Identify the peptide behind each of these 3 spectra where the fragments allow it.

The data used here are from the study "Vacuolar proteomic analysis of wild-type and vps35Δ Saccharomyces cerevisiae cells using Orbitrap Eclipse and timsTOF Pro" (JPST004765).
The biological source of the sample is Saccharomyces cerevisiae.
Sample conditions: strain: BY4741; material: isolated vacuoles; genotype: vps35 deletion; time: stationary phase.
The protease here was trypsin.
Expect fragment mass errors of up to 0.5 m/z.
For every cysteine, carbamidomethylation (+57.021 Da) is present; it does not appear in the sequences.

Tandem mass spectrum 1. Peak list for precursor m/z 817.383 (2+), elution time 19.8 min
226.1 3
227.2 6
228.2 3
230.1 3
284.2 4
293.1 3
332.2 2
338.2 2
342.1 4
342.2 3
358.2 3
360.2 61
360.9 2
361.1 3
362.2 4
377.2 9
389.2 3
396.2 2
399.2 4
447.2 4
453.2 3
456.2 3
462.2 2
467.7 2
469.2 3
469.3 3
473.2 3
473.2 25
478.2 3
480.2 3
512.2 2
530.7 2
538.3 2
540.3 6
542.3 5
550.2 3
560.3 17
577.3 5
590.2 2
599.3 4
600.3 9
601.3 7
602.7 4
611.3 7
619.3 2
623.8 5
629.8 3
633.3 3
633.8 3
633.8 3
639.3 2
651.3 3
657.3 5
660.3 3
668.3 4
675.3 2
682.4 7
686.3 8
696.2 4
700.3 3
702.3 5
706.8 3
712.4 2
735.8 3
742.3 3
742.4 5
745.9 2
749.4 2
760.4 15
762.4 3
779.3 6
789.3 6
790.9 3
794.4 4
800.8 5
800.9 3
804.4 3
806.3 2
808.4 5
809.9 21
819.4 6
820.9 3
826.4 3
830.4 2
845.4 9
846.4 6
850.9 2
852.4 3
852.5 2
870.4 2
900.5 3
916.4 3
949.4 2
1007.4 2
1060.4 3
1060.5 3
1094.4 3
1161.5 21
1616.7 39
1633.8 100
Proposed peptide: GNGYTMEYSASLKGR
Conf.: 85%
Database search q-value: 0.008
Residues the ladder does not order: G1-Y8, S9-A10, K13-R15
Identified fragments: y3-H2O 342.1 | y3 360.2 | y4-NH3 456.2 | y4 473.2 | y5-H2O 542.3 | y5 560.3 | y7-H2O 700.3 | b8 916.4 | b11 1161.5

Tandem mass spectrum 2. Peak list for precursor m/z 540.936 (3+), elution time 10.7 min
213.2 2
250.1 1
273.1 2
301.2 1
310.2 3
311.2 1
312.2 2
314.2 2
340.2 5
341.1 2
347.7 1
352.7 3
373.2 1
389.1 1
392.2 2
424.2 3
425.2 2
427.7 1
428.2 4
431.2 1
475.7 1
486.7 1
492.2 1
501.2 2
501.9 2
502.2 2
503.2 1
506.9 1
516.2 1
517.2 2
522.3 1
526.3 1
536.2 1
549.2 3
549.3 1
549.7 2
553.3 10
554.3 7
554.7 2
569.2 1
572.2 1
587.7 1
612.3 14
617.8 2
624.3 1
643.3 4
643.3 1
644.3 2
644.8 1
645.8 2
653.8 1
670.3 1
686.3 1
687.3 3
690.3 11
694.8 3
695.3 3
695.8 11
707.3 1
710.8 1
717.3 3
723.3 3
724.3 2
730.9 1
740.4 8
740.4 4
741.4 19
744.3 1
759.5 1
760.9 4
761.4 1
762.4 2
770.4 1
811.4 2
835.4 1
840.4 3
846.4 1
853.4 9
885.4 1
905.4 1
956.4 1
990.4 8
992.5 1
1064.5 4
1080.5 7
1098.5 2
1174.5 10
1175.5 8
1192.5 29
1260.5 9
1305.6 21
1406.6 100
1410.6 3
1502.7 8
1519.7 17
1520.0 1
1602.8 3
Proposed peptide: unassigned

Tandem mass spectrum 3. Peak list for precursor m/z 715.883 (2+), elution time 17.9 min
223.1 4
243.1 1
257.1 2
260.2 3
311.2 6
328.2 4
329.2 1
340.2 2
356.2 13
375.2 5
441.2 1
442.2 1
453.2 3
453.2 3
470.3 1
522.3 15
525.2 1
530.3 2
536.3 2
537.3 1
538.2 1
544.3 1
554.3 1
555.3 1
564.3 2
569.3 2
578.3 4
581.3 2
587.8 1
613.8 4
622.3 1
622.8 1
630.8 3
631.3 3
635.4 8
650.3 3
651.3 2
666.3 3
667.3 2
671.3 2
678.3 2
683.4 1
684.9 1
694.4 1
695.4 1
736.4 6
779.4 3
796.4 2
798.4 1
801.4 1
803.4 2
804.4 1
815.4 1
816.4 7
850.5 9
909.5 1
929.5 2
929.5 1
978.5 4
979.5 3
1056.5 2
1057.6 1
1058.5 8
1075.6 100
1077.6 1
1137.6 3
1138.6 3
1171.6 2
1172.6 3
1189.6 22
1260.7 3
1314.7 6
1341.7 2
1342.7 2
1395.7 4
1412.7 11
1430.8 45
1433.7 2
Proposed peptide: LELPVDFQNDLK
Conf.: 60%
Identified fragments: y2 260.2 | a3 328.2 | b3 356.2 | y3 375.2 | b4 453.2 | y8 978.5 | y8 13C 979.5 | b9 1056.5 | y9-NH3 1058.5 | y9 1075.6